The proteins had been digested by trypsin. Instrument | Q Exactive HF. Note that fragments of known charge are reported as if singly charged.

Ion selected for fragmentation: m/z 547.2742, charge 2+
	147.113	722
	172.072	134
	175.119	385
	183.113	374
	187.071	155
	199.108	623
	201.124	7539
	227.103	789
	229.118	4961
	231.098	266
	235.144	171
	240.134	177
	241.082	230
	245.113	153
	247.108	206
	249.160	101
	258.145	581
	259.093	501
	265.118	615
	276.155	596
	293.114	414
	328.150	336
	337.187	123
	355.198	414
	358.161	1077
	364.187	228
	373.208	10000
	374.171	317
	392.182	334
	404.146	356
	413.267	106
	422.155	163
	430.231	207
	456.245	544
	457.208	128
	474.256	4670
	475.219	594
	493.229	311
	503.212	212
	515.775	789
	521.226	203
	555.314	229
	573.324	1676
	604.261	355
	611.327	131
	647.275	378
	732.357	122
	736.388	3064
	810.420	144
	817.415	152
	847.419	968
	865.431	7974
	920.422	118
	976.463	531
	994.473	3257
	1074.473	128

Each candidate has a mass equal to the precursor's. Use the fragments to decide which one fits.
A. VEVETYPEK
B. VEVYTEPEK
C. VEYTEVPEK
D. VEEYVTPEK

Best fit: D
Count of matched b and y ions: 6 for A, 6 for B, 8 for C and 11 for D.

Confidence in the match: secure, 99%
Interpreted peaks: [(147.113, "y1"), (199.108, "TP internal"), (201.124, "a2"), (227.103, "PE internal"), (229.118, "b2"), (231.098, "EE-CO internal"), (241.082, "EE-H2O internal"), (258.145, "y2-H2O"), (259.093, "EE internal"), (265.118, "EY-CO internal"), (276.155, "y2"), (293.114, "EY internal"), (328.150, "TPE internal"), (355.198, "y3-H2O"), (358.161, "b3"), (364.187, "YVT internal"), (373.208, "y3"), (374.171, "EYV-H2O internal"), (392.182, "EYV internal"), (404.146, "EEY-H2O internal"), (422.155, "EEY internal"), (456.245, "y4-H2O"), (474.256, "y4"), (493.229, "a4"), (503.212, "b4-H2O"), (521.226, "b4"), (555.314, "y5-H2O"), (573.324, "y5"), (736.388, "y6"), (847.419, "y7-H2O"), (865.431, "y7"), (976.463, "y8-H2O"), (994.473, "y8")]